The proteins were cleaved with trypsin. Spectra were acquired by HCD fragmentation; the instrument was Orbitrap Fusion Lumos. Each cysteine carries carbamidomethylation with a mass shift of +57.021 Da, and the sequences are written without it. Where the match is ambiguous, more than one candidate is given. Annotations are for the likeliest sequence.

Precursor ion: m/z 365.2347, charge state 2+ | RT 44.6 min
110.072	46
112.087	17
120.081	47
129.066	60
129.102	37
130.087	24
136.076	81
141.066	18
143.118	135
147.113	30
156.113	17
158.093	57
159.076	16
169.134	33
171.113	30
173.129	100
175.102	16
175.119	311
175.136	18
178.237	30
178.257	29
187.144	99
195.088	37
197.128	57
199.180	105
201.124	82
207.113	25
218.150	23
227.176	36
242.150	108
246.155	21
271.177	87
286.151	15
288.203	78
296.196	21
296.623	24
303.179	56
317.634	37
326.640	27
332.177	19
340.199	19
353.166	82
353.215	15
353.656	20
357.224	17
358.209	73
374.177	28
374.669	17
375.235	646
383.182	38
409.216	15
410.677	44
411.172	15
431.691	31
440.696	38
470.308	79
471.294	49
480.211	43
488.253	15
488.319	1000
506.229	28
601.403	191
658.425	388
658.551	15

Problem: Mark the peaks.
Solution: {"175.119": "y1 +R", "288.203": "y2 +I", "375.235": "y3 +S", "488.319": "y4 +L", "601.403": "y5 +L", "658.425": "y6 +G", "129.066": "b2 +AG", "242.150": "b3 +L", "158.093": "y1-NH3", "271.177": "y2-NH3", "357.224": "y3-H2O", "358.209": "y3-NH3", "470.308": "y4-H2O", "471.294": "y4-NH3", "143.118": "GL-CO internal", "171.113": "GL internal", "173.129": "LS-CO internal", "199.180": "LL-CO internal", "201.124": "LS internal", "227.176": "LL internal", "112.087": "imm(R-NH3)"}

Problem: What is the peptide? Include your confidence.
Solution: AGLLSIR
Estimated confidence: very high
Alternatives: none

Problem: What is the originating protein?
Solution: Xanthine dehydrogenase, FAD binding subunit (Moth_1959, Q2RH32), residues 47 to 53 (shared; other genes: 1).

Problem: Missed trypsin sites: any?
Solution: None present.